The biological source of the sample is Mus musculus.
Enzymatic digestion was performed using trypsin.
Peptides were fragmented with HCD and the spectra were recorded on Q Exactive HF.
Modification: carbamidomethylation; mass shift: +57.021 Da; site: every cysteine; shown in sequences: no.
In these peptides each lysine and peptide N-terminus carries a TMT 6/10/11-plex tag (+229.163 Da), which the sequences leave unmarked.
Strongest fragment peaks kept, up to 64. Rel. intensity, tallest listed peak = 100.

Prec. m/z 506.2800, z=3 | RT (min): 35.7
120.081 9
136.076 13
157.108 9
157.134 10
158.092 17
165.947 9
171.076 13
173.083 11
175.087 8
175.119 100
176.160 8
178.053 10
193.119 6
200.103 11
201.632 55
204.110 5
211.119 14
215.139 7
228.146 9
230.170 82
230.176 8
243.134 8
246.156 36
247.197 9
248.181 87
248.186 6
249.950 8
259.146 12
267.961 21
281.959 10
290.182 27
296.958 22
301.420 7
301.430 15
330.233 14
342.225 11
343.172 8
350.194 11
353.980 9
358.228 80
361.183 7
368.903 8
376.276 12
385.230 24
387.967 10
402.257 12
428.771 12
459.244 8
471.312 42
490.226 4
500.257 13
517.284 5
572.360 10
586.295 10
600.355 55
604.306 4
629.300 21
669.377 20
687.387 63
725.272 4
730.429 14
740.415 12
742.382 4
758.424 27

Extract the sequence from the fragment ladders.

For the precursor at m/z 506.2800 in charge state 3+, the neutral mass is 1515.818 Da.

y fragments, read from the C-terminus, starting with one water and one proton (19.018):
y1 175.119: +156.101 = R
y3 402.257: +227.138 = tentatively A + R, or L/I + N, or Q + V, order unknown
y4 517.284: +115.027 = D
Final y -> MH+: 999.54 = a gap (residues unknown)

b ladder, starting at 1.007 for a proton, read from the N-terminus:
b1 358.228: +357.221 = Q with the terminal +229.16
b2 471.312: +113.084 = L/I
b3 600.355: +129.043 = E
b4 687.387: +87.032 = S
b5 758.424: +71.037 = A

From b 758.424, y 517.284 and the neutral mass: 242.12 = tentatively E + L/I, order unknown

These steps get as far as QLESA<gap 242.12>D<gap 227.138>R, leaving the gaps open. L is written for L/I.

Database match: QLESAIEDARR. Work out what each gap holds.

IE accounts for the 242.12 gap (calc. 242.127).
AR accounts for the 227.138 gap (calc. 227.138).
Calculated mass 1515.821 Da; observed 1515.818 Da.

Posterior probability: 99%
Ions assigned:
y1: 175.119
cleaved tag: 230.170
b1: 358.228
b4: 687.387
b3: 600.355
y3++: 201.632
b2: 471.312
b5: 758.424
y3-NH3: 385.230
y5-NH3: 629.300
b4-H2O: 669.377
y1-NH3: 158.092
a5: 730.429
a1: 330.233
y4-NH3: 500.257
b5-H2O: 740.415
y4++: 259.146
y3: 402.257
a3: 572.360
int(AR): 228.146
y1-H2O: 157.108
int(LE): 243.134
int(DAR): 343.172
y8++: 459.244
int(LE-CO): 215.139
y3-NH3++: 193.119
y4: 517.284
y6-NH3: 742.382